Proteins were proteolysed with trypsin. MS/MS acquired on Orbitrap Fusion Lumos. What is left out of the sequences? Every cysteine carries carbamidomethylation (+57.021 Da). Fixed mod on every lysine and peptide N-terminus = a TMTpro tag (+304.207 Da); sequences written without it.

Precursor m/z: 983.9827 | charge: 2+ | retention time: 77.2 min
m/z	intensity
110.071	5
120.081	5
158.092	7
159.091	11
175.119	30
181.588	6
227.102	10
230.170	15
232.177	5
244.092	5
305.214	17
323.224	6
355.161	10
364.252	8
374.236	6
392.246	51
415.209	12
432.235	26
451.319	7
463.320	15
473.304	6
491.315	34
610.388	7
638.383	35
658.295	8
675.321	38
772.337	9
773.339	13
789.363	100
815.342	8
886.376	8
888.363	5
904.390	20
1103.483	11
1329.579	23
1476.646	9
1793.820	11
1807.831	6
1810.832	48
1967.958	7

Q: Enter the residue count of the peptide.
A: A total of 14 residues.

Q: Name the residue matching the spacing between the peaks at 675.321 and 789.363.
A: Between the peaks lies a gap of 114.042, matching asparagine (N), for which the residue mass is 114.043.

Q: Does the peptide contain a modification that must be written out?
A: Yes, specifically deamidation on N8.

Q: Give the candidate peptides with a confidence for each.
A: SVFPEQAN[+0.9840]NNEWAR
Conf.: 95%
Next best: n/a

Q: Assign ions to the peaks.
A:
120.08: imm. F
158.09: y1-NH3
159.09: imm. W
175.12: y1
227.10: internal-PE
244.09: internal-NE
305.21: intact tag
355.16: internal-PEQ
364.25: a1
392.25: b1
415.21: y3-NH3
432.24: y3
463.32: a2
473.30: b2-H2O
491.32: b2
610.39: a3
638.38: b3
658.30: y5-NH3
675.32: y5
772.34: y6-NH3
789.36: y6
886.38: y7-H2O
904.39: y7
1103.48: y9
1329.58: y11
1476.65: y12

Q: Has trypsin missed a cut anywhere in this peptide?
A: None present.

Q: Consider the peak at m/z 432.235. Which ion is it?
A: The peak at m/z 432.235 belongs to y3, i.e. the last 3 residues (WAR), charge 1+.

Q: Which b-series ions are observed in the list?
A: b1, b2 and b3.

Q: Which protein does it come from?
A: 26S proteasome non-ATPase regulatory subunit 3 (Psmd3, P14685), residues 270 to 283.